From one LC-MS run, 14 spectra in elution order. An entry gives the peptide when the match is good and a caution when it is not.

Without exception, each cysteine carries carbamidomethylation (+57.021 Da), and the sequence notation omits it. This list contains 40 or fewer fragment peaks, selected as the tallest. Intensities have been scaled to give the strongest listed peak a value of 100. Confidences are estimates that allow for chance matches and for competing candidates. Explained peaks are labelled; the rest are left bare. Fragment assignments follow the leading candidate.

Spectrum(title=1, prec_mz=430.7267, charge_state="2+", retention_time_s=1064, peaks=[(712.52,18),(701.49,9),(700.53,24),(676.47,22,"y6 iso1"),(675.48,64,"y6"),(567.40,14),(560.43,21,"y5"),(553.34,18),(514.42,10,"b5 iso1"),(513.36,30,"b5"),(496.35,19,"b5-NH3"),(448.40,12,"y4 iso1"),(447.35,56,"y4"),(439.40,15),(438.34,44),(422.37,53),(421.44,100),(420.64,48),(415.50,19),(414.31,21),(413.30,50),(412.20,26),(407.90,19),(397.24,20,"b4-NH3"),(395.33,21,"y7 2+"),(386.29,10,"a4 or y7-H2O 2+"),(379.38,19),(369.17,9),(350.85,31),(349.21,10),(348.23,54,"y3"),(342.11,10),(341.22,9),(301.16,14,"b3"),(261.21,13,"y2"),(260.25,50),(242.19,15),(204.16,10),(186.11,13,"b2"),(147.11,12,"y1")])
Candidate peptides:
1. ANDLVSNK | 98%
Chemical formula: C35H61N11O14 | Observed mass: 859.439 Da | Order taken from the database: none

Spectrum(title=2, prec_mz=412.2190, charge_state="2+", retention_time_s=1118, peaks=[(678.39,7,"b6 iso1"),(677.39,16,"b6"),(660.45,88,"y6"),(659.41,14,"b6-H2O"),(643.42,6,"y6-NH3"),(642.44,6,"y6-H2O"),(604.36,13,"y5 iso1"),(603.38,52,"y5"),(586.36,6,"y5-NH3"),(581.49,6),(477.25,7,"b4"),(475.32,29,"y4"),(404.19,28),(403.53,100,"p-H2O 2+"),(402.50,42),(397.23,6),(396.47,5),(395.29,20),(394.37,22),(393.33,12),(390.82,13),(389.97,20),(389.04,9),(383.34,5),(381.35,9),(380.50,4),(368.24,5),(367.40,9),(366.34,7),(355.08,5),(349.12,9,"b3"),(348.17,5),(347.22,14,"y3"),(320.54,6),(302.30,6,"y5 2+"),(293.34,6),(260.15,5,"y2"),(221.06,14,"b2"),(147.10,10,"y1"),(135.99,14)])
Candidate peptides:
1. YGQQSIK | 95%
Chemical formula: C36H58N10O12 | Observed mass: 822.423 Da | Order taken from the database: none

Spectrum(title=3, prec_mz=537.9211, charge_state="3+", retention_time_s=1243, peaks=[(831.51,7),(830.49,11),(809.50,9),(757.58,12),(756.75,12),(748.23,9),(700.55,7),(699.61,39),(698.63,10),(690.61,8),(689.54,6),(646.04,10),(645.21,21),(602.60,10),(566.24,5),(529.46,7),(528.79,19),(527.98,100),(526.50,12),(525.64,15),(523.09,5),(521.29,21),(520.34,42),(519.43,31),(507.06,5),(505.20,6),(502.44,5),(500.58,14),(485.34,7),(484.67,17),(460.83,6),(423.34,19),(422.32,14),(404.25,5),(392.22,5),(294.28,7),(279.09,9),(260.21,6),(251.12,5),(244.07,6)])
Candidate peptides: not identified
Observed mass: 1610.741 Da

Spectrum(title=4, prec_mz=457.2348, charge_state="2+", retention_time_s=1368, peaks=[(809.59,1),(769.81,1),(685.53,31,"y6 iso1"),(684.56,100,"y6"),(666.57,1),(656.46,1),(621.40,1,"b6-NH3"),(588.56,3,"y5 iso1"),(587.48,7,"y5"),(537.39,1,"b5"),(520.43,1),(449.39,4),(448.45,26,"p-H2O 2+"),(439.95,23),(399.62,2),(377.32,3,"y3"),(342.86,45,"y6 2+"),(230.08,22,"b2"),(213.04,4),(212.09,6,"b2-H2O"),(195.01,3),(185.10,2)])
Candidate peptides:
1. DNPPITEK | 85%
Chemical formula: C39H64N10O15 | Observed mass: 912.455 Da | Order taken from the database: D1-N2, P4-I5, T6-K8

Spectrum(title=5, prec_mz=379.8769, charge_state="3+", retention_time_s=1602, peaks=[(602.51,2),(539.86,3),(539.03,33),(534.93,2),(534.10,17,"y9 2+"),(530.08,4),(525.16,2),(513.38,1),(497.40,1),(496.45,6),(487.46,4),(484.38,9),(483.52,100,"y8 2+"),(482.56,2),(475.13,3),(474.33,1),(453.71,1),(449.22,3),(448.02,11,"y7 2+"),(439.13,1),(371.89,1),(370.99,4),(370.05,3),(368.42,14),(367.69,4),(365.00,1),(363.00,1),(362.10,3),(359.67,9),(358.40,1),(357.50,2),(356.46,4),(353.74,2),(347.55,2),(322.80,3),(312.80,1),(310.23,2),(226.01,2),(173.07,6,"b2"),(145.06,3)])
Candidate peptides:
1. ATAFNHHIVK | 75%
Observed mass: 1136.609 Da

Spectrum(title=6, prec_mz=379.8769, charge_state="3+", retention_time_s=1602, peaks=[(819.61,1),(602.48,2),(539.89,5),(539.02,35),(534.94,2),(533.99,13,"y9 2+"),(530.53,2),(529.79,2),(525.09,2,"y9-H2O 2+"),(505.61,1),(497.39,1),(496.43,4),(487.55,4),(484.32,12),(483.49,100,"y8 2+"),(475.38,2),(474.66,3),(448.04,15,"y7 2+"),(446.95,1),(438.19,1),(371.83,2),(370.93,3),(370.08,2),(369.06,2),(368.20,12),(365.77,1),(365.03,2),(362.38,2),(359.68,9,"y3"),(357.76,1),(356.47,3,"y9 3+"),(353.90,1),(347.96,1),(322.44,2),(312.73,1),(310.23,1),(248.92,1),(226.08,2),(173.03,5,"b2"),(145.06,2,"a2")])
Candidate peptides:
1. ATAFNHHIVK | 95%
Chemical formula: C52H80N16O13 | Observed mass: 1136.609 Da | Order taken from the database: F4-H7, I8-K10

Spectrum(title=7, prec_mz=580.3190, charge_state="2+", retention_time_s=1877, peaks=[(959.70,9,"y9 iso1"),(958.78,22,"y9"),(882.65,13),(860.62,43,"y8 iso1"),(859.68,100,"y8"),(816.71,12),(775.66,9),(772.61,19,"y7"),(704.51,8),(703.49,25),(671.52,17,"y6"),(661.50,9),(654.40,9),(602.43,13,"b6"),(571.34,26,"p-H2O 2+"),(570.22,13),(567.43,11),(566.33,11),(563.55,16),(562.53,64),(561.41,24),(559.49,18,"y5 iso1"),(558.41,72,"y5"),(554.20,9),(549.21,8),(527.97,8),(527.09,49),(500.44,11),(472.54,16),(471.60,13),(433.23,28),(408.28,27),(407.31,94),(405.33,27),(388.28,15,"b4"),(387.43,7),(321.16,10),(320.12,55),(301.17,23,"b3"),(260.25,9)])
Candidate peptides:
1. NSVSTLPLNSK | 90%
Chemical formula: C49H86N14O18 | Observed mass: 1158.623 Da | Order taken from the database: N1-S2, P7-K11

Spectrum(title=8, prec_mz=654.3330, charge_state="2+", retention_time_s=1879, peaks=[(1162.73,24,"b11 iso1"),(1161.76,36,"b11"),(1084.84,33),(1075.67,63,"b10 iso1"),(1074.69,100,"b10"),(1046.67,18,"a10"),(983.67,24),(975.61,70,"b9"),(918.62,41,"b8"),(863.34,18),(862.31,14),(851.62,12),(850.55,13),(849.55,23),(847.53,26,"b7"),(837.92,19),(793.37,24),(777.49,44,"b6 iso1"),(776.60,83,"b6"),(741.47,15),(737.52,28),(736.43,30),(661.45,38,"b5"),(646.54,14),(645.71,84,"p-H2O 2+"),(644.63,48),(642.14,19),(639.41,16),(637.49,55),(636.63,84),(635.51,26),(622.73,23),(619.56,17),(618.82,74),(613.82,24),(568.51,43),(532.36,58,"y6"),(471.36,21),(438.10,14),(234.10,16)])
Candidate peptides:
1. REIFDDAAGVSK | 90%
Chemical formula: C56H90N16O20 | Observed mass: 1306.651 Da | Order taken from the database: R1-D5

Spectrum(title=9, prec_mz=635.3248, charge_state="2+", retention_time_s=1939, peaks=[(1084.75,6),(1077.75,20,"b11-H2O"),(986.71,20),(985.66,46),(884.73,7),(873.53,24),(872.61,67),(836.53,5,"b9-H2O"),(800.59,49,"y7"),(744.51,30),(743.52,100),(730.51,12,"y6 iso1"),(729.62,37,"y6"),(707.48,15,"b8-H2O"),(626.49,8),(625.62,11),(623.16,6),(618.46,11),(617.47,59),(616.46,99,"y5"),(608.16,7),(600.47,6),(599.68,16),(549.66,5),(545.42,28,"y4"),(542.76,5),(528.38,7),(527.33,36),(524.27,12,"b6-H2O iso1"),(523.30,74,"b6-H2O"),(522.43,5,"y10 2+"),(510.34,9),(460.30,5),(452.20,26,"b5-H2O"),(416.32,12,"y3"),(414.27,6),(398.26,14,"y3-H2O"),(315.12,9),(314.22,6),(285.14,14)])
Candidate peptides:
1. EPGGEAIAEQIR | 99%
Chemical formula: C53H88N16O20 | Observed mass: 1268.635 Da | Order taken from the database: E1-P2, G3-E5, Q10-R12

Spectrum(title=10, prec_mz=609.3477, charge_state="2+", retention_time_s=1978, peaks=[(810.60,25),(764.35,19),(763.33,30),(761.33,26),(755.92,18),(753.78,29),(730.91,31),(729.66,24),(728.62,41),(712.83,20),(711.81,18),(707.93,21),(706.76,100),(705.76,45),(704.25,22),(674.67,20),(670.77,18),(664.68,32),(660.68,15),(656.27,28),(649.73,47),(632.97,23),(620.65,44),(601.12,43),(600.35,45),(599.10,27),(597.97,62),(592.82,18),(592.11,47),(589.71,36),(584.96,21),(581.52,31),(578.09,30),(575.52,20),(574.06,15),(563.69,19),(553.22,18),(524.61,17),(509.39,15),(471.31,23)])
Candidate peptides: unassigned
Observed mass: 1216.681 Da

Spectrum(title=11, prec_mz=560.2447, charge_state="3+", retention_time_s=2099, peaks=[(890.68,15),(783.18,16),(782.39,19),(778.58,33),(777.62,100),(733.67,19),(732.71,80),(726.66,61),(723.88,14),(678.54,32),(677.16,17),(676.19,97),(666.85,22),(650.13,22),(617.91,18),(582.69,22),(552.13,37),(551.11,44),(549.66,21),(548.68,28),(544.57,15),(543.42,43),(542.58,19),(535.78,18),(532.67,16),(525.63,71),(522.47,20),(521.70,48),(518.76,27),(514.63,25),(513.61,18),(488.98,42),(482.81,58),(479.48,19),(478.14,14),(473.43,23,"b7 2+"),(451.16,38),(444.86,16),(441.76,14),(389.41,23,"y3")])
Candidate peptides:
1. AYRCFCSSEELEK | 35%
Observed mass: 1677.712 Da

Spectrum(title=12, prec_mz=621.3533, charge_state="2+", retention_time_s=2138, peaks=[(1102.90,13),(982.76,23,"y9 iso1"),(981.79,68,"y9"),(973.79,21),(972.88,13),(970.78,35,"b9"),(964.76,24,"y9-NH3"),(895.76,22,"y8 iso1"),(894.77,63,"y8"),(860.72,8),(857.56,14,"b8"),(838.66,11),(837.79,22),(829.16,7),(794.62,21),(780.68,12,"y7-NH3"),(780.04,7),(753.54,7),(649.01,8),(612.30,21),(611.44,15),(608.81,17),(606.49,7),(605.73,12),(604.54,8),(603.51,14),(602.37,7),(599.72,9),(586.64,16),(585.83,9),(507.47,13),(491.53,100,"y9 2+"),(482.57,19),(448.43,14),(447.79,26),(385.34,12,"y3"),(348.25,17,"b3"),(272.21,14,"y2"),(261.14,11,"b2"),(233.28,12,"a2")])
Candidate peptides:
1. FISPNGQILPR | 70%
Observed mass: 1240.692 Da

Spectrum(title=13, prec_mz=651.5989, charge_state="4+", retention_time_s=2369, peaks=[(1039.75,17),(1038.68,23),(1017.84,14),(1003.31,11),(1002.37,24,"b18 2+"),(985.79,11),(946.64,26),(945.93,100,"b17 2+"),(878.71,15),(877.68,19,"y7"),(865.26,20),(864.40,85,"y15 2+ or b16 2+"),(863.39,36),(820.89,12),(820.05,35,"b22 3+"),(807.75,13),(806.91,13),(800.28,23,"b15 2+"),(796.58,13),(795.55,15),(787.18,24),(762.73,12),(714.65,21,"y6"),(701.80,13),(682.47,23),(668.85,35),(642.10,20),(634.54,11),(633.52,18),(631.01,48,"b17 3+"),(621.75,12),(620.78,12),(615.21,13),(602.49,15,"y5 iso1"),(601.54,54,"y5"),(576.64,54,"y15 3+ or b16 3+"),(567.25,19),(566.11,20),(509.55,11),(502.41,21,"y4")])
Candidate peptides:
1. ALFITHGHEDHIGGIQYLVQQVK | 90%
Chemical formula: C119H183N33O33 | Observed mass: 2602.366 Da | Order taken from the database: A1-I15, Q20-V22

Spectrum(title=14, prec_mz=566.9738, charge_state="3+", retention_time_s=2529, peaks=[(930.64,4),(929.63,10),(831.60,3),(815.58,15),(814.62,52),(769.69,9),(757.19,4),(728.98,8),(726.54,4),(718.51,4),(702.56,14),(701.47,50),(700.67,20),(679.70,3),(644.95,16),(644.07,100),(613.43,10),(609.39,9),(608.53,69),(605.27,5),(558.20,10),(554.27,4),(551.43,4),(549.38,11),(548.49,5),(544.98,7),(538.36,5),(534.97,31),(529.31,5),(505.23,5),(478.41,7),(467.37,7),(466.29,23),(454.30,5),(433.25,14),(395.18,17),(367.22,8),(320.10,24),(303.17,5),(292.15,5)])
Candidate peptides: not identified
Observed mass: 1697.900 Da

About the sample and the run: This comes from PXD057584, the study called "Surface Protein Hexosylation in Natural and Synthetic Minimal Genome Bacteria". Species listed for the study: Mycoplasmoides genitalium G37 and Mycoplasma mycoides subsp. capri str. GM12. Sample details: strain: JCVI-Syn3A; material: membrane-enriched cell fraction; genotype: synthetic minimal genome; medium: SP4 medium with 3 mg/mL maltose; time: stationary phase; extract: trypsin/Lys-C digest, C18 cleanup. Proteolytic enzyme: trypsin. Recorded on LTQ Orbitrap Velos Pro. Low-resolution MS/MS; allow 0.5 m/z on fragment masses.